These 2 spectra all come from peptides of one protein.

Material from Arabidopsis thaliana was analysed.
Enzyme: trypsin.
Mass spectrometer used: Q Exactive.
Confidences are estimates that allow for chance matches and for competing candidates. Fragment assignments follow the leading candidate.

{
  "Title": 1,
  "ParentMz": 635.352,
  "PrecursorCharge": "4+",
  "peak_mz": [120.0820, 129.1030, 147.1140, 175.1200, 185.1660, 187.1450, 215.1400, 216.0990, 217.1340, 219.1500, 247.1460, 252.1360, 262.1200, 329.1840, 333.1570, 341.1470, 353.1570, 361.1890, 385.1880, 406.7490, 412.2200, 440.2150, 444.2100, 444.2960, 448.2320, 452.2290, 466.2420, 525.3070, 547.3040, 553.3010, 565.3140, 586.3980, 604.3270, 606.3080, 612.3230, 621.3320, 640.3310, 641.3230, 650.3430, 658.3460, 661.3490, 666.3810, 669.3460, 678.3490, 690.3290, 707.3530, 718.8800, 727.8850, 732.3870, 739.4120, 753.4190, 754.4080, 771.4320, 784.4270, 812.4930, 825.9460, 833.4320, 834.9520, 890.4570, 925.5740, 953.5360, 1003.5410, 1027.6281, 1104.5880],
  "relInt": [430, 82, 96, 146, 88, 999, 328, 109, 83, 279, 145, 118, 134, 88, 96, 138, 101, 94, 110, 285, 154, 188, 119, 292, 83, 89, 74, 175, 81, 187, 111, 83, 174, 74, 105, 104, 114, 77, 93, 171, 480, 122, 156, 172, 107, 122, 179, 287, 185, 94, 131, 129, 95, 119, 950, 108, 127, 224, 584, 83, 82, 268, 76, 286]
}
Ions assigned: {"175.1200": "y(1)", "187.1450": "a(2)", "215.1400": "b(2)", "216.0990": "internal NT", "329.1840": "b(3)", "353.1570": "internal GGHT", "412.2200": "b(4)-H2O", "444.2100": "internal NTLD", "444.2960": "y(4)", "525.3070": "b(5)-H2O", "604.3270": "y(5)", "612.3230": "y(12)-H2O^2", "621.3320": "y(12)^2", "640.3310": "b(6)-H2O", "641.3230": "b(6)-NH3", "658.3460": "b(6)", "661.3490": "y(6)", "669.3460": "y(14)-H2O^2", "678.3490": "y(14)^2", "718.8800": "y(15)-H2O^2", "727.8850": "y(15)^2", "732.3870": "y(7)", "753.4190": "b(7)-H2O", "754.4080": "b(7)-NH3", "771.4320": "b(7)", "784.4270": "y(16)^2", "825.9460": "y(17)-H2O^2", "833.4320": "y(8)", "834.9520": "y(17)^2", "890.4570": "y(9)", "953.5360": "b(9)-H2O", "1003.5410": "y(10)", "1104.5880": "y(11)"}
Top candidate: TLNTLDLVTLVGGHTIGTAGC[Carbamidomethyl]GLVR, near certain, 99%

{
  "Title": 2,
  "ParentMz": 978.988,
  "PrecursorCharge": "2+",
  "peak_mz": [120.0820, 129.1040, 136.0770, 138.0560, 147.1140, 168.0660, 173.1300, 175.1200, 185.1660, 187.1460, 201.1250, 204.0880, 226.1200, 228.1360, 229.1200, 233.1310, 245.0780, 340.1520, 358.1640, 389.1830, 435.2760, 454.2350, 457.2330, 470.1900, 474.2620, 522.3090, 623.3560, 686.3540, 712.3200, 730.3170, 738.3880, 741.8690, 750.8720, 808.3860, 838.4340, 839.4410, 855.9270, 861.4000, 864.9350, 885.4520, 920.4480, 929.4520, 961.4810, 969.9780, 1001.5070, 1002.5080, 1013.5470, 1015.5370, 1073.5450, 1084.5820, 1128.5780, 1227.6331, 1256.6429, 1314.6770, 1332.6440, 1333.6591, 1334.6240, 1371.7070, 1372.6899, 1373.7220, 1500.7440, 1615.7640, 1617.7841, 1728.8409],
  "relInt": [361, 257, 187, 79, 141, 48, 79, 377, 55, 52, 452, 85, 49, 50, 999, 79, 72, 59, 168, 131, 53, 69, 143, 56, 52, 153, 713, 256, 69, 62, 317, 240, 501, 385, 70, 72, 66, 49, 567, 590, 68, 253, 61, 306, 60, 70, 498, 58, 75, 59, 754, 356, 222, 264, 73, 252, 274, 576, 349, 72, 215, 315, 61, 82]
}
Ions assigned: {"120.0820": "F immonium", "175.1200": "y(1)", "201.1250": "a(2)", "229.1200": "b(2)", "245.0780": "internal DE", "340.1520": "internal ELD-H2O", "358.1640": "internal ELD", "435.2760": "y(3)", "457.2330": "b(4)", "522.3090": "y(4)", "623.3560": "y(5)", "686.3540": "y(12)^2", "712.3200": "b(7)-H2O", "738.3880": "y(6)", "741.8690": "y(13)-H2O^2", "750.8720": "y(13)^2", "808.3860": "y(14)^2", "855.9270": "y(15)-H2O^2", "864.9350": "y(15)^2", "885.4520": "y(7)", "920.4480": "y(16)-H2O^2", "929.4520": "y(16)^2", "969.9780": "p-H2O^2", "1013.5470": "y(8)", "1128.5780": "y(9)", "1227.6331": "y(10)", "1314.6770": "y(11)", "1334.6240": "b(12)", "1371.7070": "y(12)", "1500.7440": "y(13)", "1615.7640": "y(14)", "1728.8409": "y(15)"}
Top candidate: VELDEGSVDKFDTSFLR, near certain, 99%

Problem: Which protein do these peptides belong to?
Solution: Peroxidase 69 (PER69, Q96511).

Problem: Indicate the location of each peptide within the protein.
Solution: TLNTLDLVTLVGGHTIGTAGCGLVR (185-209), VELDEGSVDKFDTSFLR (245-261).

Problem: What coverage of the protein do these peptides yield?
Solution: Residue count: 42 covered of 331 total (13%).